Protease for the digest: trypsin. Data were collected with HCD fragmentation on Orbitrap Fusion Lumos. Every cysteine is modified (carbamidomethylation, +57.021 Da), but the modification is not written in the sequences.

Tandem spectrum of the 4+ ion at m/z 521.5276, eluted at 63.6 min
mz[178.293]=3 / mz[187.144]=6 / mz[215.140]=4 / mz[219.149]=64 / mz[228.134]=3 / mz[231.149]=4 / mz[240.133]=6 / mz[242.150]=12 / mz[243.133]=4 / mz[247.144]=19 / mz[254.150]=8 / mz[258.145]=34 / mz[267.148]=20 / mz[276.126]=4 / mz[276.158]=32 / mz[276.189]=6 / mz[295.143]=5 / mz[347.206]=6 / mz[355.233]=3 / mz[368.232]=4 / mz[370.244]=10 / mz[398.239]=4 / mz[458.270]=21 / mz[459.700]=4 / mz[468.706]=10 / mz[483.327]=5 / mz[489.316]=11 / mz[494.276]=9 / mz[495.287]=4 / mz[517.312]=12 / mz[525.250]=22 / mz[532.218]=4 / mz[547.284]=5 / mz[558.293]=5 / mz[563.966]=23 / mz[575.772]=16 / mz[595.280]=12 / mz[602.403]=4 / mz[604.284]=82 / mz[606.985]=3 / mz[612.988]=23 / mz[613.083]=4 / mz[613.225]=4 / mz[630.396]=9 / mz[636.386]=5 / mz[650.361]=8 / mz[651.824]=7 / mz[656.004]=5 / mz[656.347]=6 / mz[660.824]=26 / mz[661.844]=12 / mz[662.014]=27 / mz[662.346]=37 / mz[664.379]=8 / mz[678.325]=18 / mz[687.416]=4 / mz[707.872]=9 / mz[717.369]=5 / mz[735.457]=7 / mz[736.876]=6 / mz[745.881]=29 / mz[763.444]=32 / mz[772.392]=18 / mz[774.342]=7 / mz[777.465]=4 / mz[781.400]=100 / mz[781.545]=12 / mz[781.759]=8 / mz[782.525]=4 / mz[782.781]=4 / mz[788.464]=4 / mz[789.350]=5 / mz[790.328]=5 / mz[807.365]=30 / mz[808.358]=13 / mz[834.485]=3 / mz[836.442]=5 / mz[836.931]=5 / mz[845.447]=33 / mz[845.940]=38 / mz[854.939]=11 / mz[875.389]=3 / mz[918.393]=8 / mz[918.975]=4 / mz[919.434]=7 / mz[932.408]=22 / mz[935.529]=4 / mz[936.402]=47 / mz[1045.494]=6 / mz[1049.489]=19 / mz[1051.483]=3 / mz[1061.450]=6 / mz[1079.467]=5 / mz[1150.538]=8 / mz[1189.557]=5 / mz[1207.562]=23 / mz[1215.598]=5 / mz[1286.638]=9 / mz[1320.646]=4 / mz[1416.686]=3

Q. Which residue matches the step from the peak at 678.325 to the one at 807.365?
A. A difference of 129.040 is observed; it matches glutamate (E), residue mass 129.043.

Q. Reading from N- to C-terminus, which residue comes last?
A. Lysine [K].

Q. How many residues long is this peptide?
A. Its length is 18 residues.

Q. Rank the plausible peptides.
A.
  VFFKAGLLGTLEEMRDEK (confident)

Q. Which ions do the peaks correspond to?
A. 187.144 int. TL-CO, 215.140 int. TL, 219.149 a2, 242.150 int. AGL, 243.133 int. LE, 247.144 b2, 258.145 y2-H2O, 267.148 int. FF-CO, 276.158 y2, 295.143 int. FF, 347.206 int. FKA, 355.233 int. AGLL, 370.244 int. KAGL, 458.270 b9-H2O++, 459.700 y7-H2O++, 468.706 y7++, 494.276 int. FFKA, 525.250 y8++, 532.218 int. EMRD, 547.284 y4, 563.966 y15+++, 575.772 y9++, 595.280 y10-H2O++, 604.284 y10++, 612.988 y16+++, 650.361 b6, 651.824 y11-H2O++, 660.824 y11++, 662.014 y17+++, 662.346 y17+++ isotope, 678.325 y5, 717.369 y12++, 735.457 a7, 736.876 y13-H2O++, 745.881 y13++, 763.444 b7, 772.392 y14-H2O++, 781.400 y14++, 789.350 y6-H2O, 790.328 y6-NH3, 807.365 y6, 836.442 y15-H2O++, 836.931 y15-NH3++, 845.447 y15++, 918.393 y7-H2O, 918.975 y16++, 936.402 y7, 1049.489 y8, 1150.538 y9, 1189.557 y10-H2O, 1207.562 y10, 1320.646 y11, 1416.686 y12-NH3

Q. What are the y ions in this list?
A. y2, y4, y5, y6, y7, y8, y9, y10, y11, y12, y13, y14, y15, y16 and y17.

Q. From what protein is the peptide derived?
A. Myosin-4 (Myh4, Q5SX39), residues 767 to 784.

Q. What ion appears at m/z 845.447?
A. The peak at m/z 845.447 belongs to y15++, i.e. the last 15 residues (KAGLLGTLEEMRDEK), charge 2+.